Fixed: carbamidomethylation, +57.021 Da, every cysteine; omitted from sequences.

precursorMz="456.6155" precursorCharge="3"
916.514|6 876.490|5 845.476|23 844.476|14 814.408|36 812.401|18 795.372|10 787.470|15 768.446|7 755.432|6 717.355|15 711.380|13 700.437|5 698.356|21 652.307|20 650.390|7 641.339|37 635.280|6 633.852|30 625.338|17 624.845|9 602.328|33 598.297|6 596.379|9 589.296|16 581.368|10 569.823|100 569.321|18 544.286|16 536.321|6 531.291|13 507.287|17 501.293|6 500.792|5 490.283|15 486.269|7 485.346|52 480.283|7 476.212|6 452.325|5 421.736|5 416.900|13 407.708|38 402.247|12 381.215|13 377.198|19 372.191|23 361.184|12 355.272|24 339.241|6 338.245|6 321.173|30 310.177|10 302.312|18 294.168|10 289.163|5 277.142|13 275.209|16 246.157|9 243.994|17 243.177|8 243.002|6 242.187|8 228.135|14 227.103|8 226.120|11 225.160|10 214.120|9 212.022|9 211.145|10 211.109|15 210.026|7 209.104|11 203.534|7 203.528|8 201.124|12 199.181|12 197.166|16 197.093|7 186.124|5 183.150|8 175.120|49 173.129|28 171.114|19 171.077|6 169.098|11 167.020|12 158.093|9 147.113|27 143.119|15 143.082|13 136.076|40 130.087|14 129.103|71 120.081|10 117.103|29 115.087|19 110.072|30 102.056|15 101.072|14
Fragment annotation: {"147.113": "y1", "275.209": "y2", "485.346": "y4", "243.177": "y4^2+", "700.437": "y6", "787.470": "y7", "916.514": "y8", "507.287": "y9^2+", "242.187": "b2", "355.272": "b3", "452.325": "b4", "581.368": "b5", "755.432": "b7", "129.103": "y1-18", "130.087": "y1-17", "596.379": "y5-17", "225.160": "b2-17", "338.245": "b3-17", "650.390": "b6-18", "101.072": "imm. Q", "102.056": "imm. E"}
Best candidate: KLLPESSQPLKK 0.99
Chemical formula: C62H110N16O18
Calculated mass: 1366.8184 Da
Share of listed intensity explained: 22%
Bond coverage: 9 of 11
Protein: Thioredoxin-related transmembrane protein 1 (TMX1, Q0Z7W6)
Protein's organism: Bos taurus
Precursor neutral mass: 1366.825 Da
Residues the ladder does not order: K1-L2, P9-L10

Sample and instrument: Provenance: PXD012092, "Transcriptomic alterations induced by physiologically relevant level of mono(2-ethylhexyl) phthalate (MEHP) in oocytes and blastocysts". The sample is from Bos taurus. Pooled oocytes lysed in 8 M urea, reduced, alkylated, trypsin digested, desalted on Oasis HLB; nanoAcquity UPLC with a T3 HSS C18 column and a 155 min gradient; Q Exactive HF, DDA Top20. Sample conditions: material: in vitro matured oocytes (pool of 200). The digestion used trypsin.